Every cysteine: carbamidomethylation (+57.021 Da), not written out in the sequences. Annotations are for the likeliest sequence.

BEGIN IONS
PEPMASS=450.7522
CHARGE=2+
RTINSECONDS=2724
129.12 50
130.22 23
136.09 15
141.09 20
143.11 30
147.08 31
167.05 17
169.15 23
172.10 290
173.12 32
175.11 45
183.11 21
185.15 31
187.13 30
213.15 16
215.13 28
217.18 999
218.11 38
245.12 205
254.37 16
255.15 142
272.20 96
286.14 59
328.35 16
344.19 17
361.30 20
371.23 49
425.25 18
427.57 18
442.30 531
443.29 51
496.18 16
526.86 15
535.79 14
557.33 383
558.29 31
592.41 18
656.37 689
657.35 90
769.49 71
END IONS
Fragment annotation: 175.11 (y(1)), 217.18 (a(2)), 245.12 (b(2)), 255.15 (y(2)-17), 272.20 (y(2)), 344.19 (b(3)), 371.23 (y(3)), 442.30 (y(4)), 443.29 (y(4) M+1), 557.33 (y(5)), 558.29 (y(5) M+1), 656.37 (y(6)), 657.35 (y(6) M+1), 769.49 (y(7))
Top candidate: MIVDAVPR
Probability correct: 0.99
Modifications: none
Elemental formula: C39H69N11O11S
Theoretical neutral mass: 899.4899 Da
Precursor mass error: -0.0 ppm
Share of listed intensity explained: 79%
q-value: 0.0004

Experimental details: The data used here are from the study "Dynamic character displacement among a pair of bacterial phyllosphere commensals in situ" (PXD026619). Organisms in this study: Rhizobium sp. Leaf68 and Sphingomonas sp. Leaf257. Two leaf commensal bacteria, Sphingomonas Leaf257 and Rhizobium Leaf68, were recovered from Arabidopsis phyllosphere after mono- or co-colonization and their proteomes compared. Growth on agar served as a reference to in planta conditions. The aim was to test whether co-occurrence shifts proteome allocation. Proteins were proteolysed with trypsin. Setup: Orbitrap Fusion, HCD. Fragment masses are of low resolution, good to about 0.5 m/z.